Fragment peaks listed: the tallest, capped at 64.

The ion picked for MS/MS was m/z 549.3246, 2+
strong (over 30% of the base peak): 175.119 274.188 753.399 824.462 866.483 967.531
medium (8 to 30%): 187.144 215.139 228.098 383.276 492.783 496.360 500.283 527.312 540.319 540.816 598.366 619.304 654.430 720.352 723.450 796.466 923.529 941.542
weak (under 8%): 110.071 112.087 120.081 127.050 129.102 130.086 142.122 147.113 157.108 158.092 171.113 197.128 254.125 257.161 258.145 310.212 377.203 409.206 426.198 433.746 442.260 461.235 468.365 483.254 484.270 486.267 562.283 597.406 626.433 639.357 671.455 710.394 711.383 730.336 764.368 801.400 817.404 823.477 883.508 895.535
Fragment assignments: y_2 = 274.188 | b_7 = 824.462 | y_1 = 175.119 | y_6-NH3 = 753.399 | y_8-NH3 = 967.531 | y_7-NH3 = 866.483 | a_2 = 187.144 | y_4 = 500.283 | b_2 = 215.139 | a_7 = 796.466 | parent-NH3²⁺ = 540.816 | parent-H2O²⁺ = 540.319 | b_8 = 923.529 | b_5 = 598.366 | y_8²⁺ = 492.783 | a_8 = 895.535 | y_5-NH3 = 639.357 | b_2-H2O = 197.128 | imm. R-NH3 = 112.087 | y_8-NH3²⁺ = 484.270 | b_3-H2O = 310.212 | y_1-NH3 = 158.092 | y_2-NH3 = 257.161 | y_4-NH3 = 483.254 | y_7-NH3²⁺ = 433.746 | y_1-H2O = 157.108 | y_7 = 883.508 | y_6-NH3²⁺ = 377.203
Ranked matches: {"ITINRPEVR": 0.99}
Modified residues: none | Calculated monoisotopic mass: 1096.6353 Da | Mass error: -0.6 ppm | Bonds covered: 5 of 8 | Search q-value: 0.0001 | Organism: Dehalobacter restrictus | Observed mass: 1096.635 Da | Residues the ladder does not order: I3-R5, P6-E7

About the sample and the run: The biological source of the sample is Dehalobacter restrictus. enzyme=trypsin. MS/MS on Orbitrap Exploris 480, fragmentation by HCD.